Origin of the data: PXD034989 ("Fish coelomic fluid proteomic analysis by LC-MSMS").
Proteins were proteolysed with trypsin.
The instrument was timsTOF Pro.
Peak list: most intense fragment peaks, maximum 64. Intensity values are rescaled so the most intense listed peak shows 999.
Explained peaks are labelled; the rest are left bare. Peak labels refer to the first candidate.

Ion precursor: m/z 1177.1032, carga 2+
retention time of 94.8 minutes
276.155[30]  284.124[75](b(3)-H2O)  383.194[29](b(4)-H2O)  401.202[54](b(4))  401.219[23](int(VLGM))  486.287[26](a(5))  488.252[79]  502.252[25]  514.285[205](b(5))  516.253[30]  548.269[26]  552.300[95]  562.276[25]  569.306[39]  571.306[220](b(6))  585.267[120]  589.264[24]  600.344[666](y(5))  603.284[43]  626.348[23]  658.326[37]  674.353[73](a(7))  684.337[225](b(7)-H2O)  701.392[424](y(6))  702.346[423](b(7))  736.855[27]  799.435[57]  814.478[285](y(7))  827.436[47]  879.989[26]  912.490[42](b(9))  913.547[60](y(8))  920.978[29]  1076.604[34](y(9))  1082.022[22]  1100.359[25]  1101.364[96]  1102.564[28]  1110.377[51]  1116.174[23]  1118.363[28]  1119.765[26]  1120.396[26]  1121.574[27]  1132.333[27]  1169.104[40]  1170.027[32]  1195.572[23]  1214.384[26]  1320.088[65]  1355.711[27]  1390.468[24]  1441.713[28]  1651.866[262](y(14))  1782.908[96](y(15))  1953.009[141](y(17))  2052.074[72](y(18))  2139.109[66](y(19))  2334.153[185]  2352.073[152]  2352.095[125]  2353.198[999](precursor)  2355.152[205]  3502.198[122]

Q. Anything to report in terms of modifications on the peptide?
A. No modifications to list.

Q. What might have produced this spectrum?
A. DVSVLGMPISDYYVLTPTVQR
Certainty: almost certain
Other contenders: none close

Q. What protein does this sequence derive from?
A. Hexose-6-phosphate dehydrogenase (glucose 1-dehydrogenase) (GSONMT00055315001, A0A060X952, Oncorhynchus mykiss), residues 439 to 459; it is shared, with other genes numbering 2.

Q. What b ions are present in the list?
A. b4, b5, b6, b7 and b9.

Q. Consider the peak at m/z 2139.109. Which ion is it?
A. The signal at m/z 2139.109 corresponds to y(19), namely the last 19 residues (SVLGMPISDYYVLTPTVQR), charge 1+.